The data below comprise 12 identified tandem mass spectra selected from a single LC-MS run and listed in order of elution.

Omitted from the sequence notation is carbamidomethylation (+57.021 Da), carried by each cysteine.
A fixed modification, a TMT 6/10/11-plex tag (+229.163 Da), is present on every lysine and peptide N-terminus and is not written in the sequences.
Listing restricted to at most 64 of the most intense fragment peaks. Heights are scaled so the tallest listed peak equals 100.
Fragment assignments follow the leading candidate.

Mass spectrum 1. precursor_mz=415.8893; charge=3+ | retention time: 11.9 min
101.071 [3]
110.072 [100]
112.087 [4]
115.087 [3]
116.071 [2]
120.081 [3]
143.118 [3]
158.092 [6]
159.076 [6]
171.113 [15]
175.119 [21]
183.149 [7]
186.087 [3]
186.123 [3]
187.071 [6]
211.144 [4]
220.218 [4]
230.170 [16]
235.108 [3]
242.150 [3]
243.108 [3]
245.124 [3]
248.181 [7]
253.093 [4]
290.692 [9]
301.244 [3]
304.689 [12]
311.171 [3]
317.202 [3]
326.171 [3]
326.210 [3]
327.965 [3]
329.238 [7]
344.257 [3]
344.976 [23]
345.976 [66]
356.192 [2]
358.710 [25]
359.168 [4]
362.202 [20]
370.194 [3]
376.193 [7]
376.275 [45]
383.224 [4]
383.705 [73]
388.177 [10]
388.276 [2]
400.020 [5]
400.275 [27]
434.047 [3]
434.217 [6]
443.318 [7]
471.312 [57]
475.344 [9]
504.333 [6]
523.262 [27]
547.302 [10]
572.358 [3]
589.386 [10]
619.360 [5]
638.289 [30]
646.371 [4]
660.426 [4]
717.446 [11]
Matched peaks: y1 +R = 175.119, y3 +NS = 376.193, y4 +F = 523.262, y5 +D = 638.289, y6++ +H = 388.177, b1 +V = 329.238, b2 +A = 400.275, b3 +A = 471.312, b4++ +H = 304.689, b5++ +D = 362.202, y1-NH3 = 158.092, y2-NH3 = 245.124, y3-NH3 = 359.168, a1 = 301.244, a3 = 443.318, int HD = 253.093, immonium H = 110.072, immonium R-NH3 = 112.087, immonium F = 120.081, cleaved tag = 230.170
Match: VAAHDFNSR [0.99]

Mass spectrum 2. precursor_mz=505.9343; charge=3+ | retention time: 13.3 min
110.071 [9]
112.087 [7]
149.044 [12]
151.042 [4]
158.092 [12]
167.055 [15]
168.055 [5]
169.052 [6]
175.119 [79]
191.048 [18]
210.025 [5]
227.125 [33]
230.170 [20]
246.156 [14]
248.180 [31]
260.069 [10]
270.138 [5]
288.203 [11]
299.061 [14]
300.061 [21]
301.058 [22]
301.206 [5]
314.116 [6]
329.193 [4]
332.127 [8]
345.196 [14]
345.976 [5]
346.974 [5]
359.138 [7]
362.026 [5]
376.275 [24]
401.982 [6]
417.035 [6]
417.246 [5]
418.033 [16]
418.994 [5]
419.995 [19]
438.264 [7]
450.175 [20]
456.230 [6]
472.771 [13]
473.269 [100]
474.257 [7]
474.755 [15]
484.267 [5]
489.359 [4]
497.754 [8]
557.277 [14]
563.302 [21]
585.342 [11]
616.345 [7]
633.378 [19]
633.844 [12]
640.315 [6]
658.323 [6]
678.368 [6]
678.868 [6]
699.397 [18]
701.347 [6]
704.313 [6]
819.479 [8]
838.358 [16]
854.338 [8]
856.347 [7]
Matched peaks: y1 +R = 175.119, y4 +GSH = 456.230, y5 +T = 557.277, y6 +M[Oxidation] = 704.313, b5 = 699.397, y1-NH3 = 158.092, y5-H2O++ = 270.138, y6-CH4SO = 640.315, immonium H = 110.071, immonium R-NH3 = 112.087, cleaved tag = 230.170
Match: LANGNIM[Oxidation]TGSHR [0.90]

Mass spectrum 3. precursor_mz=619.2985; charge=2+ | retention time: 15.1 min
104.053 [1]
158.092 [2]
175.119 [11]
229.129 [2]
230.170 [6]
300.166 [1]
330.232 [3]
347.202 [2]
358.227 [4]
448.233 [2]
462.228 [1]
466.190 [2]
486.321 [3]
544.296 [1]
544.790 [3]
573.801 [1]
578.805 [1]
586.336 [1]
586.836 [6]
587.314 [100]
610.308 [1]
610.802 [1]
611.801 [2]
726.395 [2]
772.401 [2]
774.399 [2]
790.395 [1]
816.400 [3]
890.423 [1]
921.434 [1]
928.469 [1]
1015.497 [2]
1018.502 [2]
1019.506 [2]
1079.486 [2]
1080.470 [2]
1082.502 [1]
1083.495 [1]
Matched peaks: y1 +R = 175.119, y3 +CM = 466.190, b4 = 586.336, b6 +AD = 772.401, y1-NH3 = 158.092, immonium M = 104.053, cleaved tag = 230.170
Match: EAGVADCMR [0.90]

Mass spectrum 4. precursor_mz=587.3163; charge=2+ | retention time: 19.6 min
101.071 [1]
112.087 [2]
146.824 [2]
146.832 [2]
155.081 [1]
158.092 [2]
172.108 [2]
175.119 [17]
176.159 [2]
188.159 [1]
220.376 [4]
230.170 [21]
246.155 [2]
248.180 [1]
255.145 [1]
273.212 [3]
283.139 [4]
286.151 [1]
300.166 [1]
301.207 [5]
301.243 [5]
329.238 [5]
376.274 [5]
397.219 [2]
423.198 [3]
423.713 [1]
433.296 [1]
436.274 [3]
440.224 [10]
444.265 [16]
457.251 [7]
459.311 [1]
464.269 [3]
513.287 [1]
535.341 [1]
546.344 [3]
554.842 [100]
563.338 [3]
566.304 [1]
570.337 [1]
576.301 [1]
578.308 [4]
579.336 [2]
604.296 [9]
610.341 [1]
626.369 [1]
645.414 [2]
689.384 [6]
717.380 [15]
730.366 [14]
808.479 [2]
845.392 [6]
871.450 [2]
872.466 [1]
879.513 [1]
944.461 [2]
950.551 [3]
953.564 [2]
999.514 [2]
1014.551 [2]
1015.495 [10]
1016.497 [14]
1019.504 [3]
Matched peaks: y1 +R = 175.119, y4 +PGQ = 457.251, y5 +I = 570.337, y6 +C = 730.366, y7 +D = 845.392, y7++ = 423.198, b1 +V = 329.238, b2 +D = 444.265, b3 +C = 604.296, b4 +I = 717.380, b6 +PG = 871.450, b7 +Q = 999.514, y1-NH3 = 158.092, y2-NH3 = 286.151, y4-NH3 = 440.224, a1 = 301.243, a3 = 576.301, a4 = 689.384, precursor-H2O++ = 578.308, int PGQ = 283.139, immonium Q = 101.071, immonium R-NH3 = 112.087, cleaved tag = 230.170
Match: VDCIPGQR [0.99]

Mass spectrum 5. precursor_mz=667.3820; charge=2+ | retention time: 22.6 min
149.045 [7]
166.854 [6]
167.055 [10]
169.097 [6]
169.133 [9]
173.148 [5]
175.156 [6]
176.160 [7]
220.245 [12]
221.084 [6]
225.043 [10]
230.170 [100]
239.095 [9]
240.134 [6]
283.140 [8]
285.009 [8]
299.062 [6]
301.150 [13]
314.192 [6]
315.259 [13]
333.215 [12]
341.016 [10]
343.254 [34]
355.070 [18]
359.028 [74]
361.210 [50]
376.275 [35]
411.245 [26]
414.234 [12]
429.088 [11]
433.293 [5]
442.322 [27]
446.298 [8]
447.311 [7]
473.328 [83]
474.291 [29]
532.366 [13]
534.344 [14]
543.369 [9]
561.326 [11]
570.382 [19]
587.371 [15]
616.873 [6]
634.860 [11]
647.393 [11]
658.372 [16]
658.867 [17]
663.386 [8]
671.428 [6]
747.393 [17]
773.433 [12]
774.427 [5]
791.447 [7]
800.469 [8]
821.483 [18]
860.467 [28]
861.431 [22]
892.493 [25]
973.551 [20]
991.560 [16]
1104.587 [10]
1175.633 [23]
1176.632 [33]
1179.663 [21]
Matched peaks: y1 +K = 376.275, y2 +P = 473.328, y3 +N = 587.371, y5 +GE = 773.433, y6 +S = 860.467, y7 +I = 973.551, b1 +M = 361.210, b2 +I = 474.291, b3 +S = 561.326, b5 +GE = 747.393, b6 +N = 861.431, a1 = 333.215, a2 = 446.298, precursor-H2O++ = 658.372, precursor-NH3++ = 658.867, cleaved tag = 230.170
Match: MISGENPK [0.99]
Likely co-fragmented peptide: LVTQESAK, 2+, precursor 667.41. Ions: b2 = 442.322, y2 = 447.311, y3 = 534.344, b3 = 543.369, y4 = 663.386, b4 = 671.428, y5 = 791.447, b5 = 800.469, y6 = 892.493, y7 = 991.560

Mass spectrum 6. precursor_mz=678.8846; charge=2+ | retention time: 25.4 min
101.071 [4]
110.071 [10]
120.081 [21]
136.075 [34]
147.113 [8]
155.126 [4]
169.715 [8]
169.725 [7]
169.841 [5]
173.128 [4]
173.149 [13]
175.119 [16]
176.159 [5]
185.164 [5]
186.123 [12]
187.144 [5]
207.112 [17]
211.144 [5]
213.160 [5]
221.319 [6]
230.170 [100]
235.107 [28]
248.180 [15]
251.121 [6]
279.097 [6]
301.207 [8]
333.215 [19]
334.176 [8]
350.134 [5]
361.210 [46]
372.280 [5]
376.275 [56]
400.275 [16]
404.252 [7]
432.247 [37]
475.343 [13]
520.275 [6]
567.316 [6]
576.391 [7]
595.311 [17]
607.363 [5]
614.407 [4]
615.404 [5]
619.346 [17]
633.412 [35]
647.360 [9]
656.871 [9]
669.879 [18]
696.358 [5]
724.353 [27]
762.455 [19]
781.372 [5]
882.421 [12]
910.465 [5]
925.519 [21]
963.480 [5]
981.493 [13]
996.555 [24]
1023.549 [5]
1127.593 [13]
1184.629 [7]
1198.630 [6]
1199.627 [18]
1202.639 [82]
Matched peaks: y1 +K = 376.275, y2 +V = 475.343, y3 +T = 576.391, y4 +G = 633.412, y5 +E = 762.455, y6 +Y = 925.519, y7 +A = 996.555, b1 +M = 361.210, b2 +A = 432.247, b3 +Y = 595.311, b4 +E = 724.353, b5 +G = 781.372, b6 +T = 882.421, b7 +V = 981.493, y4-H2O = 615.404, b7-H2O = 963.480, a1 = 333.215, a2 = 404.252, a3 = 567.316, a4 = 696.358, precursor-H2O++ = 669.879, int AY-CO = 207.112, int AY = 235.107, int YEG = 350.134, immonium Y = 136.075, cleaved tag = 230.170
Match: MAYEGTVK [0.99]

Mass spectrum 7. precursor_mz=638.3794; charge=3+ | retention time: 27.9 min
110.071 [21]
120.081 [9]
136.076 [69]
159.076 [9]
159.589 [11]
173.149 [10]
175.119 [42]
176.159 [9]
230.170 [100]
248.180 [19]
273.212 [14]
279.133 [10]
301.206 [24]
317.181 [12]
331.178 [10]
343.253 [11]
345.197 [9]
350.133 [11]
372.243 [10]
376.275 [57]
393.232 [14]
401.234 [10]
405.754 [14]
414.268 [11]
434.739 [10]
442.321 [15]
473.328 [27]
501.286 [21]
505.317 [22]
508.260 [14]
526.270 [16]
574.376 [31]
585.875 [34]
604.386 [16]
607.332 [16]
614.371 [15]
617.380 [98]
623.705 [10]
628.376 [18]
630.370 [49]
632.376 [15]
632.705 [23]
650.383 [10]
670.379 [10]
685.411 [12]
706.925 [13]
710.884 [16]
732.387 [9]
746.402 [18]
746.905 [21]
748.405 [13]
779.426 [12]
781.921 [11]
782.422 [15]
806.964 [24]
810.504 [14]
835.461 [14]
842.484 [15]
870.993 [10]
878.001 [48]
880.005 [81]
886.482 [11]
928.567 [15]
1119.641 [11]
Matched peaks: y1 +K = 376.275, y3 +PT = 574.376, y5++ +PR = 414.268, y10++ = 650.383, y11++ +I = 706.925, y13++ +AE = 806.964, b1 +A = 301.206, b2 +A = 372.243, b3 +E = 501.286, b4 +I = 614.371, b5 +A = 685.411, b7 +NS = 886.482, b11++ = 670.379, y5-NH3 = 810.504, y5-NH3++ = 405.754, y7-H2O++ = 505.317, b6-NH3 = 782.422, a1 = 273.212, precursor-H2O+++ = 632.376, precursor-NH3+++ = 632.705, cleaved tag = 230.170
Match: AAEIANSISPRPTK [0.99]

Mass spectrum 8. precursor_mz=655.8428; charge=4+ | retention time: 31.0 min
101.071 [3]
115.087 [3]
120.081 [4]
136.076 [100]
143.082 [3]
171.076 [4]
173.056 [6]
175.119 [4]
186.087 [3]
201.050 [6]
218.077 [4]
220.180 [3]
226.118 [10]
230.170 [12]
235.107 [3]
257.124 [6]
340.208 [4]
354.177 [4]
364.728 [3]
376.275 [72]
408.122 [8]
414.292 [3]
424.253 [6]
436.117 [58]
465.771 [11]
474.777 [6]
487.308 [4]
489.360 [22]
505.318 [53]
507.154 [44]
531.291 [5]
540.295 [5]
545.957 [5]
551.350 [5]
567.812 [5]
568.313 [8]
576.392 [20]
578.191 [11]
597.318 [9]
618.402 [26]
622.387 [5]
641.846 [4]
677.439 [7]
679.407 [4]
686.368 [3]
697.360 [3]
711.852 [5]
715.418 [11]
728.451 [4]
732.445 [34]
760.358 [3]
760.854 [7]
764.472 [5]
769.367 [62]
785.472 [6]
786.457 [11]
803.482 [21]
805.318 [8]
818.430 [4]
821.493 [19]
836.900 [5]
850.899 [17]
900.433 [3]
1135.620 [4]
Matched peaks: y1 +K = 376.275, y2 +L = 489.360, y3 +S = 576.392, y4 +T = 677.439, y5 +S = 764.472, y6 +G = 821.493, y13++ = 836.900, b2 +IA = 414.292, b3 +H = 551.350, b4 +A = 622.387, b5 +G = 679.407, b5++ = 340.208, b7++ +PA = 424.253, b8++ +T = 474.777, b9++ +M = 540.295, b10++ +N = 597.318, b12++ +ND = 711.852, b13++ +D = 769.367, b14++ +Y = 850.899, b15++ +V = 900.433, y6-H2O = 803.482, b8-H2O++ = 465.771, b9-H2O++ = 531.291, b13-H2O++ = 760.358, b13-NH3++ = 760.854, int AGP = 226.118, immonium Y = 136.076, cleaved tag = 230.170
Match: IAHAGPATMNNDDYVGSTSLK [0.99]

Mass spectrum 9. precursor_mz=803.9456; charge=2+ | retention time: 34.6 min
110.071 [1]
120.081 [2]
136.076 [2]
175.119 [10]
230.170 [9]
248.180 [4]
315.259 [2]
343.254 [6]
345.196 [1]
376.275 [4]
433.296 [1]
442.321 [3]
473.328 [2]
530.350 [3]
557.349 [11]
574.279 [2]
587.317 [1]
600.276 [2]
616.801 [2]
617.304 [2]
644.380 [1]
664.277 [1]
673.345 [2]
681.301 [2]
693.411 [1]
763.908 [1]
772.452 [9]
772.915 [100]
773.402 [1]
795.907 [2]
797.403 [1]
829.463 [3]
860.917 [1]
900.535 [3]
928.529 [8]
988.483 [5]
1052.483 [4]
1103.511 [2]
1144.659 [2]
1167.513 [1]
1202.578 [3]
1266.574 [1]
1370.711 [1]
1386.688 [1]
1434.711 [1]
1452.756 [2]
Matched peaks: y1 +K = 376.275, y2 +G = 433.296, b1 +D = 345.196, b3 +IE = 587.317, cleaved tag = 230.170
Match: DIEAATACLGK [0.90]

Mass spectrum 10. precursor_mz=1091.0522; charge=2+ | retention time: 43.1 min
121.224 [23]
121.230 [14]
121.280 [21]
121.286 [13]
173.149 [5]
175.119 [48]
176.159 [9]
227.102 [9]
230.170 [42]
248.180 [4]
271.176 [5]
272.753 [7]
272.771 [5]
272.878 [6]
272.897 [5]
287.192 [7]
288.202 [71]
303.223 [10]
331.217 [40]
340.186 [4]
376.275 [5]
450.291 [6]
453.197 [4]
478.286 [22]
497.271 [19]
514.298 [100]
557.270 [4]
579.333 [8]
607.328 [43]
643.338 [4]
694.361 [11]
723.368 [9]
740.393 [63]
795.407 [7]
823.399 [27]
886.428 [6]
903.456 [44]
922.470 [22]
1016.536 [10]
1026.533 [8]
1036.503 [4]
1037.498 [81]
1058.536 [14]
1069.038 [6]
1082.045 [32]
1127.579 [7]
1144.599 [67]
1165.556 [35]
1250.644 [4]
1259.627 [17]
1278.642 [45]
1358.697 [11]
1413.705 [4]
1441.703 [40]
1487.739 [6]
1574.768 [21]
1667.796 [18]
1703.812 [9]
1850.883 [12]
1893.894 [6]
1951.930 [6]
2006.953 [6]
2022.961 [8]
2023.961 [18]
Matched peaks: y1 +R = 175.119, y2 +I = 288.202, y4 +PE = 514.298, y5 +E = 643.338, y6 +P = 740.393, y7 +Y = 903.456, y8 +I = 1016.536, y9 +Q = 1144.599, y10 +D = 1259.627, y11 +V = 1358.697, y12 +E = 1487.739, y13 +S = 1574.768, y14 +E = 1703.812, y15 +F = 1850.883, b1 +T = 331.217, b2 +F = 478.286, b3 +E = 607.328, b4 +S = 694.361, b5 +E = 823.399, b6 +V = 922.470, b7 +D = 1037.498, b8 +Q = 1165.556, b9 +I = 1278.642, b10 +Y = 1441.703, b12 +PE = 1667.796, b14 +PE = 1893.894, y2-NH3 = 271.176, y4-NH3 = 497.271, y6-NH3 = 723.368, y7-NH3 = 886.428, y9-NH3 = 1127.579, a1 = 303.223, a2 = 450.291, a3 = 579.333, a5 = 795.407, a9 = 1250.644, a10 = 1413.705, precursor-H2O++ = 1082.045, int PE = 227.102, int PEI = 340.186, int PEPE = 453.197, cleaved tag = 230.170
Match: TFESEVDQIYPEPEIR [0.99]

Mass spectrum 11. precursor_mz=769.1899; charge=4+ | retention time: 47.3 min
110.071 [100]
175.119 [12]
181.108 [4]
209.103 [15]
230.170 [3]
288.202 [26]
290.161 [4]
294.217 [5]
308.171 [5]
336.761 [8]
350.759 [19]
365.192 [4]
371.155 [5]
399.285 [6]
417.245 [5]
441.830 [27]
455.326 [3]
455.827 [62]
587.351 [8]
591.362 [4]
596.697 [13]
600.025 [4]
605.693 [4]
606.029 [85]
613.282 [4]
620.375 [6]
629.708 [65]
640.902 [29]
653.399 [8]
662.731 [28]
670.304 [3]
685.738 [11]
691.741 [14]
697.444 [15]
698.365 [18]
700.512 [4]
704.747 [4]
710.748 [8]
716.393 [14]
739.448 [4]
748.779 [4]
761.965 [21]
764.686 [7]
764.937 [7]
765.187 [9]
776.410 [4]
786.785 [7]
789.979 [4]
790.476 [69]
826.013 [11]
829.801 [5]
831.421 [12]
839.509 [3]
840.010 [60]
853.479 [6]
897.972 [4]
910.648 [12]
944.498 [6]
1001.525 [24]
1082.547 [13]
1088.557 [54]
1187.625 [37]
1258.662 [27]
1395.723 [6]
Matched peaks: y1 +R = 175.119, y2 +I = 288.202, y3 +E = 417.245, y5 +AV = 587.351, y6 +E = 716.393, y7 +D = 831.421, y8 +L = 944.498, y9 +G = 1001.525, y10 +S = 1088.557, y11 +V = 1187.625, y12 +A = 1258.662, y13 +H = 1395.723, y13++ = 698.365, y15++ +GV = 776.410, y21++ = 1082.547, b1++ +K = 294.217, b2 +L = 700.512, b2++ = 350.759, b3++ +P = 399.285, b4 +I = 910.648, b4++ = 455.827, b8++ = 640.902, b9++ +L = 697.444, b10++ +E = 761.965, b11++ +G = 790.476, b12++ +V = 840.010, b13+++ +H = 606.029, b14+++ +A = 629.708, b15+++ +V = 662.731, b16+++ +S = 691.741, b17+++ +G = 710.748, b19+++ +LD = 786.785, b20+++ +E = 829.801, b21+++ +A = 853.479, precursor-H2O++++ = 764.686, precursor-NH3++++ = 764.937, int HA-CO = 181.108, int HA = 209.103, int VHA = 308.171, int GVHA = 365.192, int PGTD = 371.155, int PGTDLE = 613.282, immonium H = 110.071, cleaved tag = 230.170, precursor-NH3++++ 13C = 765.187
Match: KLPIPGTDLEGVHAVSGLDEAVEIR [0.99]

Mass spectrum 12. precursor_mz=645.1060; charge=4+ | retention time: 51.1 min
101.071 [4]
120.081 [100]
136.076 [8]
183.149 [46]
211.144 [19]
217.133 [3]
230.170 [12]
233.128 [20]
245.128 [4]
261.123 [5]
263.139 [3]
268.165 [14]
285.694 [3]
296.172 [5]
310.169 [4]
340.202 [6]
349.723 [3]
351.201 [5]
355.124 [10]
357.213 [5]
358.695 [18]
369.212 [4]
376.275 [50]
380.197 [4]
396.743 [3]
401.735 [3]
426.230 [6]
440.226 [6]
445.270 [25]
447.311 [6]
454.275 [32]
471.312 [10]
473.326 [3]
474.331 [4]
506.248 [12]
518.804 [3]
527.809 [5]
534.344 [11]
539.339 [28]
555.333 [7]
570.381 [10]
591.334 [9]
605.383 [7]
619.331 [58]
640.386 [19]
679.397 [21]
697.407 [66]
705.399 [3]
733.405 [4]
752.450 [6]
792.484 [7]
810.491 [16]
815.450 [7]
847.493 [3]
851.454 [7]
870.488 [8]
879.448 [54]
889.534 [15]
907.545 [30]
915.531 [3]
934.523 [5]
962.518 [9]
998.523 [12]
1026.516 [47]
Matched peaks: y1 +K = 376.275, y2 +A = 447.311, y3 +S = 534.344, y4 +A = 605.383, y5 +F = 752.450, b3 +AVA = 471.312, b4 +V = 570.381, b7 +QGD = 870.488, immonium Q = 101.071, immonium F = 120.081, cleaved tag = 230.170
Match: AVAVQGDVGNTDDVAALFASAK [0.90]

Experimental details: Organism: Oceanidesulfovibrio marinus. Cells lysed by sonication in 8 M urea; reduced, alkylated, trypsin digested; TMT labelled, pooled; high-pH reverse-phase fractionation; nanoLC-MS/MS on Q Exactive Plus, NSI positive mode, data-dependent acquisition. Experimental condition: run type: fraction series; strain: CS1; material: cells. Digestion of the proteins employed trypsin. The mass spectrometer used was Q Exactive Plus, with HCD as the fragmentation method.